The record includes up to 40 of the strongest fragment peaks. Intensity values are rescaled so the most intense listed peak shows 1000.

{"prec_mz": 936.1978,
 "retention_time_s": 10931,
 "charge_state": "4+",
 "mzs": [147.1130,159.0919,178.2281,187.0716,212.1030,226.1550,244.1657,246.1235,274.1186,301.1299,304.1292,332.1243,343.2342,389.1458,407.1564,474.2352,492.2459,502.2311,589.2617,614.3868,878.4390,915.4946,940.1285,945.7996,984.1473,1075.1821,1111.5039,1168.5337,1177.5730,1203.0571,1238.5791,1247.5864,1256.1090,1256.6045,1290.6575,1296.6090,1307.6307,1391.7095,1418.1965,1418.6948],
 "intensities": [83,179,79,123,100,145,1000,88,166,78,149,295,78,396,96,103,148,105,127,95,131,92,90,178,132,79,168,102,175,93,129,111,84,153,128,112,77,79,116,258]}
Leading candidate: EGYGLSWNPNLSGHLLSASDDHTIC(mmts)LWDISAVPK, 90%
Modifications: methylthio (MMTS) blocking on C25
Chemical formula: C166H249N43O52S2
Mass error: +0.5 ppm
Bond coverage: 12 of 33
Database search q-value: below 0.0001
Species: Mus musculus
Order taken from the database: E1-G2, Y3-G4, L5-N8, P9-L11, S12-H22, C25-L26, W27-D28, I29-A31
Annotated peaks: 147.11 [y1 +K], 244.17 [y2 +P], 343.23 [y3 +V], 614.39 [y6 +ISA], 915.49 [y8 +WD], 1177.57 [y10 +C(mmts)L], 1290.66 [y11 +I], 1391.71 [y12 +T], 1256.11 [y23^2], 1418.20 [y26^2 +PNL], 945.80 [y26^3], 187.07 [b2 +EG], 407.16 [b4 +YG], 226.16 [y2-18], 1247.59 [y23-17^2], 332.12 [b3-18], 389.15 [b4-18], 502.23 [b5-18], 589.26 [b6-18], 212.10 [int. NP], 246.12 [int. SW-28], 274.12 [int. SW], 301.13 [int. WN], 159.09 [imm. W], 1256.60 [y23^2 13C], 1418.69 [y26^2 13C]

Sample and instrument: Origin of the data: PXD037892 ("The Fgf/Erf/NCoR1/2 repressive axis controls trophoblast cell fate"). Biological source: Mus musculus. Conditions of this sample: strain: TSGFP trophoblast stem cell line; material: trophoblast stem cells; genotype: Tbl1x-3xFlag overexpression; treatment: PD0325901; dose: 3 µM; extract: anti-FLAG co-immunoprecipitation of nuclear extract, on-bead digest; method: Orbitrap Fusion Lumos. The protease here was trypsin. Peptides were fragmented with HCD.